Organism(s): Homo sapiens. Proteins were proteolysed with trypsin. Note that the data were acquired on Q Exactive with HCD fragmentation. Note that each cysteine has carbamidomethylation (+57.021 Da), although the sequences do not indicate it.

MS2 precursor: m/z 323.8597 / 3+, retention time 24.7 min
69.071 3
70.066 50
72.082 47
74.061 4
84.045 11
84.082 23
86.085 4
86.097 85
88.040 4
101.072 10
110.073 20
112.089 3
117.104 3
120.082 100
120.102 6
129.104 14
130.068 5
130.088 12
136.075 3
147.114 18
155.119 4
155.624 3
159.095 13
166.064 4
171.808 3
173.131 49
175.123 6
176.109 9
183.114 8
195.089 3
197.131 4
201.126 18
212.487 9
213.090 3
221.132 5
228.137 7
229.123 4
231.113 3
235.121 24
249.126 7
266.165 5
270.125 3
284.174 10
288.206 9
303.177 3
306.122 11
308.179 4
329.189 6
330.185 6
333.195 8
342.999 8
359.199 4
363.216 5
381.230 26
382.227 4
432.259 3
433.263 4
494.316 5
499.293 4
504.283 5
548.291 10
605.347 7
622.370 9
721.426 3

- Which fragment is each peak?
  147.114 y1 | 74.061 y1^2 | 284.174 y2 | 381.230 y3 | 494.316 y4 | 622.370 y5 | 249.126 b2 | 129.104 y1-H2O | 130.088 y1-NH3 | 266.165 y2-H2O | 363.216 y3-H2O | 605.347 y5-NH3 | 303.177 y5-NH3^2 | 231.113 b2-H2O | 330.185 b3-H2O | 221.132 a2 | 173.131 TV-CO internal | 183.114 TV-H2O internal | 201.126 TV internal | 228.137 VQ internal | 235.121 PH internal | 70.066 P immonium | 72.082 V immonium | 84.045 Q-NH3 immonium | 84.082 K-NH3 immonium | 86.097 L/I immonium | 101.072 Q immonium | 110.073 H immonium | 120.082 F immonium

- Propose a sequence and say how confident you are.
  {"FTVQIPHK": "very high, 99%"}